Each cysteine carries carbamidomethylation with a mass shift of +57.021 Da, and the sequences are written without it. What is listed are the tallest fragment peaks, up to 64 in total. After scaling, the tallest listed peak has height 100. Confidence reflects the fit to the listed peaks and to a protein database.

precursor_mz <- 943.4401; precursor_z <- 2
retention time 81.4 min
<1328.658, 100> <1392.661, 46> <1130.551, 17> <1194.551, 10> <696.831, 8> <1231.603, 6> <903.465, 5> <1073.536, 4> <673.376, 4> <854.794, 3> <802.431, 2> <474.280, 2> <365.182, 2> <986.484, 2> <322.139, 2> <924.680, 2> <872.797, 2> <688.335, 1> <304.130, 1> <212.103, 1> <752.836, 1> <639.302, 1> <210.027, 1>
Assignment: ATGYTPTGSM[+15.9949]TEAQWLR (confidence 0.90)
Molecular formula: C81H124N22O28S
Calculated mass: 1884.8676 Da
Bonds covered: 5 of 16
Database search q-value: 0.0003
From protein: Ubiquinol oxidase (AOX1, O65000)
Protein positions: 166-182
Taxon: Chlamydomonas reinhardtii
Explained peaks: b3-H2O = 212.103; TGY-H2O internal = 304.130; TGY internal = 322.139; y3 = 474.280; y11-H2O 2+ = 639.302; y5 = 673.376; y12 2+ = 696.831; y7 = 903.465; y9-CH4SO = 1073.536; y10-CH4SO = 1130.551; y10 = 1194.551; y11-CH4SO = 1231.603; y12-CH4SO = 1328.658; y12 = 1392.661

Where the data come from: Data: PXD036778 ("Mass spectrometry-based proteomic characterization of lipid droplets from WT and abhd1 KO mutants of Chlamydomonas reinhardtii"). Origin (species): Chlamydomonas reinhardtii. Sample conditions: material: isolated lipid droplets; treatment: nitrogen starvation; genotype: abhd1-1 knockout. Cleaved with trypsin. Spectra from Q Exactive HF.